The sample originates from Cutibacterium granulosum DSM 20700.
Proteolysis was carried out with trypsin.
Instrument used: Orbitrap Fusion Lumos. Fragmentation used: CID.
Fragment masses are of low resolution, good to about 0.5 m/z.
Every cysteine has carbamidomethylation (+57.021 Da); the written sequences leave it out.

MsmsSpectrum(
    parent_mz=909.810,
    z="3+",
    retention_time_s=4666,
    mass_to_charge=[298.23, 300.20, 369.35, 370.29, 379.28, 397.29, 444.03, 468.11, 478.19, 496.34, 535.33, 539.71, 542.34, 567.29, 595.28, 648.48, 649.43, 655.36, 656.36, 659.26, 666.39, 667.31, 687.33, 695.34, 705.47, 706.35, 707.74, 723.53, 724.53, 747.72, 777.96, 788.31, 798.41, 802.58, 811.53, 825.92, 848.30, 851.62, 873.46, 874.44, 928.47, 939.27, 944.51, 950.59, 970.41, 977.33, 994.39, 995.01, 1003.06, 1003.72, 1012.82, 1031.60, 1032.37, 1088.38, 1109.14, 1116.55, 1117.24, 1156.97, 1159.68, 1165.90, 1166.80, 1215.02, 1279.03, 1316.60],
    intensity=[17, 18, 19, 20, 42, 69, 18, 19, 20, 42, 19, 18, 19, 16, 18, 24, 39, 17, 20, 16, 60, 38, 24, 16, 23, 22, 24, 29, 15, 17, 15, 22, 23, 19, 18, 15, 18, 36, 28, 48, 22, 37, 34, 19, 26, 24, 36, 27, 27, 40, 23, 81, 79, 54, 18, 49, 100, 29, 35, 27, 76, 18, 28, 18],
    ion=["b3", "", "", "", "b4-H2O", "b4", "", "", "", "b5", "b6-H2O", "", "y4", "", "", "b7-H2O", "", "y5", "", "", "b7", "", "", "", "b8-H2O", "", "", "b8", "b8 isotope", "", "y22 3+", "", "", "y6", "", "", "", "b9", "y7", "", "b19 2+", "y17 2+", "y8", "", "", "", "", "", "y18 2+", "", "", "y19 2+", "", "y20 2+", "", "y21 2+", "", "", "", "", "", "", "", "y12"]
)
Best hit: SPLVVGLGQGENFLASDVAAFIEHTR
Match confidence: almost certain
Close rivals: none found
Mods: none | Formula: C122H191N33O38 | Calculated monoisotopic mass: 2726.4028 Da | Matched intensity: 41% | Bond coverage: 13 of 25 | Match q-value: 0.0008 | Specificity: one end was not made by the enzyme | Order not fixed by the main ion series: S1-L3, G10-L14, A15-V18, E23-R26